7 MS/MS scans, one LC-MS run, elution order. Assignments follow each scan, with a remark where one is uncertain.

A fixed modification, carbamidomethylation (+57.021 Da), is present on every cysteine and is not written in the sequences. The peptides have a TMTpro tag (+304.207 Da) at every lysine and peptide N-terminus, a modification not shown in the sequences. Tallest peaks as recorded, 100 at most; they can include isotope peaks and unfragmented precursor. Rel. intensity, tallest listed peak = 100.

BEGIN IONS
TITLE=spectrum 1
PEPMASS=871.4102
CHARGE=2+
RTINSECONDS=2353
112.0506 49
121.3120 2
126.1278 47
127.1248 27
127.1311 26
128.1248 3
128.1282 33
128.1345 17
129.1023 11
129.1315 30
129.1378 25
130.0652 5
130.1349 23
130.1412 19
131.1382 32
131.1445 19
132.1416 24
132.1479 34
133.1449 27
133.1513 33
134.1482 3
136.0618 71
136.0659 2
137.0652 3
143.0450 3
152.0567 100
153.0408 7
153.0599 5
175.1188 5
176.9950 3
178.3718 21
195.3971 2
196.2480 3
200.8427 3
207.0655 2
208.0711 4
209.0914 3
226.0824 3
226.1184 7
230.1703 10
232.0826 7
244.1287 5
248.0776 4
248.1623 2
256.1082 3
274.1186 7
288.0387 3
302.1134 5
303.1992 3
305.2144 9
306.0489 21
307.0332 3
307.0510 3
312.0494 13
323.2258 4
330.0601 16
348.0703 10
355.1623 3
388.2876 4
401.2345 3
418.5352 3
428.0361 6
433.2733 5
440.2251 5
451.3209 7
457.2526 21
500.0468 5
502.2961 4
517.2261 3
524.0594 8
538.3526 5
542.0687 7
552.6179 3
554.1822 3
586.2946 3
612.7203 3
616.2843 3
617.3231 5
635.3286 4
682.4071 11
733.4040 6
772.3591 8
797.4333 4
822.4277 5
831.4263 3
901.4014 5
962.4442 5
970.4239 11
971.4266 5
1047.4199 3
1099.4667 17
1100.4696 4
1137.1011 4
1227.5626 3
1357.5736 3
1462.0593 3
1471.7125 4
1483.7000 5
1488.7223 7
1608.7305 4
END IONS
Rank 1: QSDT[+79.9663]EDGSSK (about even); alternatively QS[+79.9663]DTEDGSSK (about even)
Peak annotations (best match): 451.3209: y1, 538.3526: y2, 682.4071: y4, 797.4333: y5, 433.2733: b1, 635.3286: b3, 502.2961: b2-H2O, 617.3231: b3-H2O, 962.4442: b6-H3PO4, 822.4277: parent-H3PO4^2, 305.2144: cleaved tag, 126.1278: reporter ion, 127.1248: reporter ion, 127.1311: reporter ion, 128.1248: reporter ion, 128.1282: reporter ion, 128.1345: reporter ion, 129.1315: reporter ion, 129.1378: reporter ion, 130.1349: reporter ion, 130.1412: reporter ion, 131.1382: reporter ion, 131.1445: reporter ion, 132.1416: reporter ion, 132.1479: reporter ion, 133.1449: reporter ion, 133.1513: reporter ion, 134.1482: reporter ion

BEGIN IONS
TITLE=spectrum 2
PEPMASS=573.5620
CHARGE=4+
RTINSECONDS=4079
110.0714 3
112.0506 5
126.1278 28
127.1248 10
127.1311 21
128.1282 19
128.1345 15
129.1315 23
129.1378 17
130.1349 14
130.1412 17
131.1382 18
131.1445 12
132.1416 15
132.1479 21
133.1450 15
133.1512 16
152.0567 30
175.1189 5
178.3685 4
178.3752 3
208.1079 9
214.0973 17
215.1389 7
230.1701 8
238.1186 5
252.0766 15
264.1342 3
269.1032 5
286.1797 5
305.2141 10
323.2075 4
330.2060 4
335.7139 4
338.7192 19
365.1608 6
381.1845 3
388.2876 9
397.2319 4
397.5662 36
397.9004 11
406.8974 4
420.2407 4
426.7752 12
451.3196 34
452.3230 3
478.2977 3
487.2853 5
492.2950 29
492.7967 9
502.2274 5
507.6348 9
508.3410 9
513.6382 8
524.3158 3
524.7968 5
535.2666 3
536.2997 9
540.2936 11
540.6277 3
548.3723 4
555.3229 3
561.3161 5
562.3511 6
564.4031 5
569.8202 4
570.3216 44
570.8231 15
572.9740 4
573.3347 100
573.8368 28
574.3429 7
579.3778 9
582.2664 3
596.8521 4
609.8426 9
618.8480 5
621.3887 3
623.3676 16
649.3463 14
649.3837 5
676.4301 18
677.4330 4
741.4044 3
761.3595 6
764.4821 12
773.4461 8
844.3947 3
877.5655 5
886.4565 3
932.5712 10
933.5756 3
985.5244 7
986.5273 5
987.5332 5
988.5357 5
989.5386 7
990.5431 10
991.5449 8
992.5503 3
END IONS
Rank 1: DKMSS[+79.9663]PPPSPQK (more likely than not); alternatively DKMS[+79.9663]SPPPSPQK (less likely)
Peak annotations (best match): 451.3196: y1, 579.3778: y2, 676.4301: y3, 338.7192: y3^2, 420.2407: b1, 426.7752: b2^2, 492.2950: b3^2, 562.3511: y2-NH3, 330.2060: y3-NH3^2, 570.3216: b5-H3PO4^2, 618.8480: b6-H3PO4^2, 305.2141: cleaved tag, 126.1278: reporter ion, 127.1248: reporter ion, 127.1311: reporter ion, 128.1282: reporter ion, 128.1345: reporter ion, 129.1315: reporter ion, 129.1378: reporter ion, 130.1349: reporter ion, 130.1412: reporter ion, 131.1382: reporter ion, 131.1445: reporter ion, 132.1416: reporter ion, 132.1479: reporter ion, 133.1450: reporter ion, 133.1512: reporter ion, 452.3230: y1 13C, 492.7967: b3^2 13C, 570.8231: b5-H3PO4^2 13C, 677.4330: y3 13C

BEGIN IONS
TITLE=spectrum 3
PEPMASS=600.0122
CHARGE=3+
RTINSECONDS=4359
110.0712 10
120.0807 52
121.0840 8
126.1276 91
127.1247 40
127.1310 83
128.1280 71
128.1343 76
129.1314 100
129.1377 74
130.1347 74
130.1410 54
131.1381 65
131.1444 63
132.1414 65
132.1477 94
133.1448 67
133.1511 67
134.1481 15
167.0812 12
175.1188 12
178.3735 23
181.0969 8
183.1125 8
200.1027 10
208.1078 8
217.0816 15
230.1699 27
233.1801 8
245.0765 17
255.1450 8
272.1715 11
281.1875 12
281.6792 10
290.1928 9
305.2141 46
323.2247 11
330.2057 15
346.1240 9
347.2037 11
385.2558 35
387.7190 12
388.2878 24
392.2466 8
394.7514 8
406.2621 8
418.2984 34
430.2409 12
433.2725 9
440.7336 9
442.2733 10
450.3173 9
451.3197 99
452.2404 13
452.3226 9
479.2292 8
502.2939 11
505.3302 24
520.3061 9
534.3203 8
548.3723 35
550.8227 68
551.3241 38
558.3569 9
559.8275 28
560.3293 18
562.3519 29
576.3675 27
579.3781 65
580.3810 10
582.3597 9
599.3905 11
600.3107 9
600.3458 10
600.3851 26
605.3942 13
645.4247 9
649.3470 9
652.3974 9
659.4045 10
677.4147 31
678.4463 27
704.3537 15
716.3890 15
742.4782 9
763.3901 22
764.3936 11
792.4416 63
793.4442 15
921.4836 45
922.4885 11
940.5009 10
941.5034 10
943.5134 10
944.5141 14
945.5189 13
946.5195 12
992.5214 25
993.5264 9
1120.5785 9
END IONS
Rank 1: ISATDEAQVQK (almost certain)
Peak annotations: 451.3197: y1, 579.3781: y2, 290.1928: y2^2, 678.4463: y3, 418.2984: b1, 505.3302: b2, 576.3675: b3, 677.4147: b4, 792.4416: b5, 921.4836: b6, 992.5214: b7, 1120.5785: b8, 562.3519: y2-NH3, 281.6792: y2-NH3^2, 558.3569: b3-H2O, 659.4045: b4-H2O, 548.3723: a3, 346.1240: int TDE, 305.2141: cleaved tag, 126.1276: reporter ion, 127.1247: reporter ion, 127.1310: reporter ion, 128.1280: reporter ion, 128.1343: reporter ion, 129.1314: reporter ion, 129.1377: reporter ion, 130.1347: reporter ion, 130.1410: reporter ion, 131.1381: reporter ion, 131.1444: reporter ion, 132.1414: reporter ion, 132.1477: reporter ion, 133.1448: reporter ion, 133.1511: reporter ion, 134.1481: reporter ion, 452.3226: y1 13C, 580.3810: y2 13C, 793.4442: b5 13C, 922.4885: b6 13C, 993.5264: b7 13C

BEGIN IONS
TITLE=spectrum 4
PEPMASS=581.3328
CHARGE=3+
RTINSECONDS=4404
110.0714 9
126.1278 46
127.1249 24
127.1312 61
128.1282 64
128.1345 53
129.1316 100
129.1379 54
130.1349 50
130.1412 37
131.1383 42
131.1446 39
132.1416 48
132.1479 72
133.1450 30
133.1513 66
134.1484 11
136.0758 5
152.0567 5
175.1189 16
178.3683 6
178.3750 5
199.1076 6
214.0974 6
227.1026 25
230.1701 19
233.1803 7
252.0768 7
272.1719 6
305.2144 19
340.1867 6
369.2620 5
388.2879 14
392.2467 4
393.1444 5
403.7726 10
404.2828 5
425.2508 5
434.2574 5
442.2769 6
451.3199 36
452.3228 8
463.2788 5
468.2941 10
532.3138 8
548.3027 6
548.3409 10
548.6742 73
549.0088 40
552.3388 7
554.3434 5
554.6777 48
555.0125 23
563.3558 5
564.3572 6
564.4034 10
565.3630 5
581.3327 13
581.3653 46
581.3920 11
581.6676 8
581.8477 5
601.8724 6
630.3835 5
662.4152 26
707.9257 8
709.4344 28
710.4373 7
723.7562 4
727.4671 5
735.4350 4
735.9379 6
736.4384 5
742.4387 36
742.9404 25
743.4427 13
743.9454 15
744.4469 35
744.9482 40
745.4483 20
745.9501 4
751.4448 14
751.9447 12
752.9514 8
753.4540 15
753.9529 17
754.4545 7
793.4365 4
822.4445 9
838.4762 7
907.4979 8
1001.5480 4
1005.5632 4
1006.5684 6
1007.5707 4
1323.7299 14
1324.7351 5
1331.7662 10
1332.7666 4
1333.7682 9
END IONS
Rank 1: KS[+79.9663]EPAVGPLR (almost certain)
Peak annotations: 175.1189: y1, 442.2769: y4, 709.4344: y7, 838.4762: y8, 369.2620: b1^2, 425.2508: y4-NH3, 907.4979: y9-H3PO4, 403.7726: b2-H3PO4^2, 468.2941: b3-H3PO4^2, 552.3388: b5-H3PO4^2, 601.8724: b6-H3PO4^2, 630.3835: b7-H3PO4^2, 1005.5632: a3, 548.6742: parent-H3PO4^3, 581.3327: parent^3, 305.2144: cleaved tag, 126.1278: reporter ion, 127.1249: reporter ion, 127.1312: reporter ion, 128.1282: reporter ion, 128.1345: reporter ion, 129.1316: reporter ion, 129.1379: reporter ion, 130.1349: reporter ion, 130.1412: reporter ion, 131.1383: reporter ion, 131.1446: reporter ion, 132.1416: reporter ion, 132.1479: reporter ion, 133.1450: reporter ion, 133.1513: reporter ion, 134.1484: reporter ion, 549.0088: parent-H3PO4^3 13C, 581.6676: parent^3 13C, 710.4373: y7 13C

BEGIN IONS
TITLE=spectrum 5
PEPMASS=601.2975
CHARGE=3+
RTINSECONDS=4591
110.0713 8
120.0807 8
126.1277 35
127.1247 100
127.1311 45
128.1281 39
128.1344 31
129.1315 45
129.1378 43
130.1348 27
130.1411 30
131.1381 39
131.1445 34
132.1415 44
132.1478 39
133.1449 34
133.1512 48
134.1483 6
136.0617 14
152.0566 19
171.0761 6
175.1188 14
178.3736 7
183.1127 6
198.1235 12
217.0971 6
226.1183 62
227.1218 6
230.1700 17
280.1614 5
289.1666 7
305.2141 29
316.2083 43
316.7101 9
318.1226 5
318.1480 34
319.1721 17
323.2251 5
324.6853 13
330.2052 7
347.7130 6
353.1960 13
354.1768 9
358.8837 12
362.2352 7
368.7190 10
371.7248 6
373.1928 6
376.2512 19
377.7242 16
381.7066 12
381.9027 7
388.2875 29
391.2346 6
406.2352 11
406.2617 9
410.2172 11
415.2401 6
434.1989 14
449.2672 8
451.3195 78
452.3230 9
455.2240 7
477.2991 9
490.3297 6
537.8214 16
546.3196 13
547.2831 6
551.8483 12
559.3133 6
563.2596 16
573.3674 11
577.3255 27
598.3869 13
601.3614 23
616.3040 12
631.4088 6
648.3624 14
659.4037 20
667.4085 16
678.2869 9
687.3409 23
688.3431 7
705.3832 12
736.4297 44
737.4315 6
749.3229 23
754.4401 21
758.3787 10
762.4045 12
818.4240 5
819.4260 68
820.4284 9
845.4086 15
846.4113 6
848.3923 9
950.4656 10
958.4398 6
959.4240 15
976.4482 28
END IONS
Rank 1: GSQAGGGMSS[+79.9663]FK (highly likely); alternatively GSQAGGGMS[+79.9663]SFK (less likely)
Peak annotations (best match): 451.3195: y1, 598.3869: y2, 362.2352: b1, 449.2672: b2, 577.3255: b3, 648.3624: b4, 705.3832: b5, 762.4045: b6, 819.4260: b7, 950.4656: b8, 667.4085: y3-H3PO4, 754.4401: y4-H3PO4, 377.7242: y4-H3PO4^2, 559.3133: b3-H2O, 120.0807: immonium F, 305.2141: cleaved tag, 126.1277: reporter ion, 127.1247: reporter ion, 127.1311: reporter ion, 128.1281: reporter ion, 128.1344: reporter ion, 129.1315: reporter ion, 129.1378: reporter ion, 130.1348: reporter ion, 130.1411: reporter ion, 131.1381: reporter ion, 131.1445: reporter ion, 132.1415: reporter ion, 132.1478: reporter ion, 133.1449: reporter ion, 133.1512: reporter ion, 134.1483: reporter ion, 452.3230: y1 13C, 820.4284: b7 13C

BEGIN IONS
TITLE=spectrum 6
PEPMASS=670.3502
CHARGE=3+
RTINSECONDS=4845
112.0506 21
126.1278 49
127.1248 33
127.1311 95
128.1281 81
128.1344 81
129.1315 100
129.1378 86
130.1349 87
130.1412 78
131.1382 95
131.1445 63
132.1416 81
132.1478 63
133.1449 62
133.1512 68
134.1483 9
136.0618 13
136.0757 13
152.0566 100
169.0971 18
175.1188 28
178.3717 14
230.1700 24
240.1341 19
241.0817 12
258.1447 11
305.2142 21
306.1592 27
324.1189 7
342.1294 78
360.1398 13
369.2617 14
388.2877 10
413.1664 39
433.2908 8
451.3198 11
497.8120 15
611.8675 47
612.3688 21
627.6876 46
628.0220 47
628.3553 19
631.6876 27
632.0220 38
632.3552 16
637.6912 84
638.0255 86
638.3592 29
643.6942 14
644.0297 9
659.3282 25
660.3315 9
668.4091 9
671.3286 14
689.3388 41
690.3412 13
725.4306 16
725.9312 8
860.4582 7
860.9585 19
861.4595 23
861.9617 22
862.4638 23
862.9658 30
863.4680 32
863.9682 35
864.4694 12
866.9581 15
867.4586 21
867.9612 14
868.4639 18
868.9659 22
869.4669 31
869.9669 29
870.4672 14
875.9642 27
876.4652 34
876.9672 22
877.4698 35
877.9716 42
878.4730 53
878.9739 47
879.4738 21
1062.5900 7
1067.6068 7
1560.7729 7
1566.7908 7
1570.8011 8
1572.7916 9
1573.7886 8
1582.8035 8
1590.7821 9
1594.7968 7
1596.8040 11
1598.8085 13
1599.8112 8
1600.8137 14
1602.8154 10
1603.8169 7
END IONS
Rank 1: KQELDLNSS[+79.9663]MR (more likely than not); alternatively KQELDLNS[+79.9663]SMR (less likely)
Peak annotations (best match): 175.1188: y1, 306.1592: y2, 369.2617: b1^2, 433.2908: b2^2, 497.8120: b3^2, 611.8675: b5^2, 668.4091: b6^2, 725.4306: b7^2, 689.3388: y6-H3PO4, 637.6912: parent-H3PO4^3, 305.2142: cleaved tag, 126.1278: reporter ion, 127.1248: reporter ion, 127.1311: reporter ion, 128.1281: reporter ion, 128.1344: reporter ion, 129.1315: reporter ion, 129.1378: reporter ion, 130.1349: reporter ion, 130.1412: reporter ion, 131.1382: reporter ion, 131.1445: reporter ion, 132.1416: reporter ion, 132.1478: reporter ion, 133.1449: reporter ion, 133.1512: reporter ion, 134.1483: reporter ion, 612.3688: b5^2 13C, 638.0255: parent-H3PO4^3 13C, 638.3592: parent-H3PO4^3 13C2, 690.3412: y6-H3PO4 13C, 725.9312: b7^2 13C

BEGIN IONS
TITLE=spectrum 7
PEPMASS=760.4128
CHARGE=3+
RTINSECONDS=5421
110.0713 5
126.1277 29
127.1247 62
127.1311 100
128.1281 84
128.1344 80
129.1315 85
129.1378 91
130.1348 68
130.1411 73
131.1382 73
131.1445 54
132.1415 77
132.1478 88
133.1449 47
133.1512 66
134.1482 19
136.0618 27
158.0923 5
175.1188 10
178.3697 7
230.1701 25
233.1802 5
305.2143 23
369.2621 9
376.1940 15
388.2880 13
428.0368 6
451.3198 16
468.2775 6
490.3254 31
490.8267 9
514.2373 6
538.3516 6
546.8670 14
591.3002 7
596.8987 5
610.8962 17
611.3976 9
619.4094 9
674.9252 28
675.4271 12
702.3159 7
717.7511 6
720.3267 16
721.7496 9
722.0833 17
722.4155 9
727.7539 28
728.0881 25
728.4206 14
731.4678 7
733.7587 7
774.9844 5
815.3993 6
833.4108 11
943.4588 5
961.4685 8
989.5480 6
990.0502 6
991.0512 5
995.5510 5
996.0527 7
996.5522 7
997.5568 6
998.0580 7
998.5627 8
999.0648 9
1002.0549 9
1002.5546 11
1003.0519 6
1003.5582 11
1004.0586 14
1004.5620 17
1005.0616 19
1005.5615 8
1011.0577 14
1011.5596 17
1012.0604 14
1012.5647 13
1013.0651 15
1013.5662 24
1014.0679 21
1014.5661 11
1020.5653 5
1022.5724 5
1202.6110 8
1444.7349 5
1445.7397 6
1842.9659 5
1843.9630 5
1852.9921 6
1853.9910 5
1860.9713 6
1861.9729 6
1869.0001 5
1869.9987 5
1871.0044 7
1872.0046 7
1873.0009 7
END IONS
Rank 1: KLELQQLSTSS[+79.9663]SGGR (highly likely); alternatively KLELQQLSTS[+79.9663]SSGGR (less likely); alternatively KLELQQLSTSSS[+79.9663]GGR (less likely)
Peak annotations (best match): 175.1188: y1, 376.1940: y4, 369.2621: b1^2, 490.3254: b3^2, 546.8670: b4^2, 610.8962: b5^2, 674.9252: b6^2, 731.4678: b7^2, 774.9844: b8^2, 158.0923: y1-NH3, 720.3267: y8-H3PO4, 833.4108: y9-H3PO4, 961.4685: y10-H3PO4, 1202.6110: y12-H3PO4, 1444.7349: y14-H3PO4, 538.3516: b4-NH3^2, 727.7539: parent-H3PO4^3, 305.2143: cleaved tag, 126.1277: reporter ion, 127.1247: reporter ion, 127.1311: reporter ion, 128.1281: reporter ion, 128.1344: reporter ion, 129.1315: reporter ion, 129.1378: reporter ion, 130.1348: reporter ion, 130.1411: reporter ion, 131.1382: reporter ion, 131.1445: reporter ion, 132.1415: reporter ion, 132.1478: reporter ion, 133.1449: reporter ion, 133.1512: reporter ion, 134.1482: reporter ion, 490.8267: b3^2 13C, 611.3976: b5^2 13C, 675.4271: b6^2 13C, 728.0881: parent-H3PO4^3 13C, 728.4206: parent-H3PO4^3 13C2, 1445.7397: y14-H3PO4 13C

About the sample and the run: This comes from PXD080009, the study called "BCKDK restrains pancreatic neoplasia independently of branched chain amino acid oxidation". Organism(s): Mus musculus. Sample conditions: material: pancreas tissue; extract: phosphopeptide enrichment (Fe-NTA). The peptides result from digestion with trypsin. Recorded with HCD fragmentation (instrument: Orbitrap Fusion Lumos).